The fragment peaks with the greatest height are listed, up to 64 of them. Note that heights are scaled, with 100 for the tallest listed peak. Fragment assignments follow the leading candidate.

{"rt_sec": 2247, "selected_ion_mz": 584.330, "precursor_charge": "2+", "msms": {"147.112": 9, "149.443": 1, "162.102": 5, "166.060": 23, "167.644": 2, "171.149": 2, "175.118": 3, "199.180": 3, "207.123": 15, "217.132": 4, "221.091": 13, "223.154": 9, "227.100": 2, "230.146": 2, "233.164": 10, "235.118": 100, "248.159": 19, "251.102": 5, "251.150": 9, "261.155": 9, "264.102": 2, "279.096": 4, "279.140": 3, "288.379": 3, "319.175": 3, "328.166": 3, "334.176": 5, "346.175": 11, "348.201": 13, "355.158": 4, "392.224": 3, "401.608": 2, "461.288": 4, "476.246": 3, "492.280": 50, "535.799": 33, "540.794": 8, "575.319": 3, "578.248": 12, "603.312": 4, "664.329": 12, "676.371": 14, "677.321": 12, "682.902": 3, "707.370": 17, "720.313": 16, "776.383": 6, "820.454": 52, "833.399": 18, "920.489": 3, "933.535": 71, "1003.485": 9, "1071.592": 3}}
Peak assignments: 147.112 [y(1)], 207.123 [a(2)], 223.154 [internal-HL-CO], 230.146 [y(2)-H2O], 235.118 [b(2)], 248.159 [y(2)], 251.150 [internal-HL], 328.166 [internal-PFT-H2O], 346.175 [internal-PFT], 348.201 [b(3)], 461.288 [b(4)], 492.280 [y(4)], 535.799 [y(9)++], 575.319 [precursor-H2O++], 603.312 [y(5)-NH3], 676.371 [b(6)], 707.370 [y(6)], 820.454 [y(7)], 920.489 [b(8)], 933.535 [y(8)]
Match: PHLLSQPFTK
Posterior probability: 99%
Alternatives: none
Modifications: none; Molecular formula: C55H86N14O14; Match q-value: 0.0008

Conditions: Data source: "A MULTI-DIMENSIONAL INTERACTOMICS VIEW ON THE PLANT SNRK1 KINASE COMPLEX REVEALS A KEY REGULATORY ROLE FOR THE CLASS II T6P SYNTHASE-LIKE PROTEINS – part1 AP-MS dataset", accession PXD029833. The material is from Arabidopsis thaliana. GSrhino tag affinity purification on IgG magnetic beads from total protein extracts (some with DSP cross-linking or digitonin, or TAP), on-bead or in-solution Trypsin/Lys-C digestion, label-free LC-MS/MS on LTQ Orbitrap Velos or Q Exactive. Digestion of the proteins employed trypsin.